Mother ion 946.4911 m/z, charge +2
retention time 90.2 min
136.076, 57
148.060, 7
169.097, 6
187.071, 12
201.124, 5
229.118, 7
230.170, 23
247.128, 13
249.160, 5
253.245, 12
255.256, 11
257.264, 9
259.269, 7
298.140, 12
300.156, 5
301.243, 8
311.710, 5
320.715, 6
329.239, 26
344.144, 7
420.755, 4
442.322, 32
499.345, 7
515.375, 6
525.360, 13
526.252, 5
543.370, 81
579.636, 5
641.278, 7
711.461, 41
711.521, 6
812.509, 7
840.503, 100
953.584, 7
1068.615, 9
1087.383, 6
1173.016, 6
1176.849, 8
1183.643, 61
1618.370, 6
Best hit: (tmt)-VLTPAEIDDYLGEVE
P(correct): 0.99
PTMs: a TMT 6/10/11-plex tag on the N-terminus | Chemical formula: C82[13C]4H135N16[15N]O30 | Precursor error: +0.6 ppm | Share of listed intensity explained: 83% | From protein: Proteasome subunit alpha type (KIW84_010262, A0A9D4YJD4) | Taxon: Pisum sativum | Measured neutral mass: 1890.968 Da | Order not fixed by the main ion series: P4-A5, Y10-E13
Peak assignments:
136.076 → Imm-Y
148.060 → y1
169.097 → PA internal
187.071 → GE internal
229.118 → y2-H2O
230.170 → intact tag
247.128 → y2
298.140 → PAE internal
300.156 → LGE internal
301.243 → a1
329.239 → b1
344.144 → IDD internal
442.322 → b2
515.375 → a3
525.360 → b3-H2O
526.252 → PAEID internal
543.370 → b3
641.278 → PAEIDD internal
711.461 → b5
812.509 → a6
840.503 → b6
953.584 → b7
1068.615 → b8
1183.643 → b9

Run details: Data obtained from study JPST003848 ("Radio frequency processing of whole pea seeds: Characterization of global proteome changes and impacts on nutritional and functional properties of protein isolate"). Organism of origin: Lathyrus oleraceus subsp. oleraceus. Conditions of this sample: material: seed protein isolate. Cleaved with trypsin. Instrument = Q Exactive.